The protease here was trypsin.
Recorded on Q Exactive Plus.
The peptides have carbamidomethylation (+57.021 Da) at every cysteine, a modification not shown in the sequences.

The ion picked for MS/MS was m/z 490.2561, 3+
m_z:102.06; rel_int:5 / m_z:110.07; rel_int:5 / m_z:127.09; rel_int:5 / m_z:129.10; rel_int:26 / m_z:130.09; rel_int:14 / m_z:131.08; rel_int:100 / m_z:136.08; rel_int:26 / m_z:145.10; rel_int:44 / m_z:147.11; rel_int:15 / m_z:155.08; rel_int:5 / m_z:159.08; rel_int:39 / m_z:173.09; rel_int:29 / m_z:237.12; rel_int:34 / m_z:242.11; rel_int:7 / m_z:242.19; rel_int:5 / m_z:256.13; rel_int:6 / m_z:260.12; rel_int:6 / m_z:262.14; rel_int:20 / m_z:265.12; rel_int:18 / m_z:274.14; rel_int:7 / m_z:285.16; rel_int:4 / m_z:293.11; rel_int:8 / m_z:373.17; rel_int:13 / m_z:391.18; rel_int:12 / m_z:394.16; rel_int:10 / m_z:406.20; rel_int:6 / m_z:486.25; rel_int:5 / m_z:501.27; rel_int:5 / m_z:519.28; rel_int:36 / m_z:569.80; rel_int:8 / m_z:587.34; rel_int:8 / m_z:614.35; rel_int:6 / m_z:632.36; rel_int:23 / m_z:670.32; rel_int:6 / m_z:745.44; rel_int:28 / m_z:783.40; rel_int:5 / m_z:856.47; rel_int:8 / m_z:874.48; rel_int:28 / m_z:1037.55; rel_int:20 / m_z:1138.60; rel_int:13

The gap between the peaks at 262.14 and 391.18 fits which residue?
With a residue mass of 129.04, glutamate (E) matches the gap of 129.04.

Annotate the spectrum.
{"102.06": "imm(E)", "129.10": "y1-H2O", "130.09": "y1-NH3", "131.08": "a2", "136.08": "imm(Y)", "145.10": "internal-AT-CO", "147.11": "y1", "155.08": "internal-AT-H2O", "159.08": "b2", "173.09": "internal-AT", "237.12": "internal-TY-CO", "242.11": "b3-H2O", "242.19": "internal-LK", "256.13": "internal-TAT-H2O", "260.12": "b3", "262.14": "y2", "265.12": "internal-TY", "274.14": "internal-TAT", "293.11": "internal-YE", "373.17": "y3-H2O", "391.18": "y3", "394.16": "internal-TYE", "406.20": "internal-YEL", "486.25": "internal-LKED", "501.27": "y4-H2O", "519.28": "y4", "569.80": "y9²⁺", "614.35": "y5-H2O", "632.36": "y5", "745.44": "y6", "856.47": "y7-H2O", "874.48": "y7", "1037.55": "y8", "1138.60": "y9"}

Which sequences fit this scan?
SATATYELLKEDK
Assignment confidence: very strong

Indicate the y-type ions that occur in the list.
y1, y2, y3, y4, y5, y6, y7, y8 and y9.

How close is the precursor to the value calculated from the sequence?
Using the theoretical m/z of 490.2558, one obtains an error of +0.5 ppm.

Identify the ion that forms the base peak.
m/z 131.08, ion a2, the first 2 residues (SA), charge 1+, minus CO.

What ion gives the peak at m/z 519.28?
The peak at m/z 519.28 is the ion y4, which here means the last 4 residues (KEDK), charge 1+.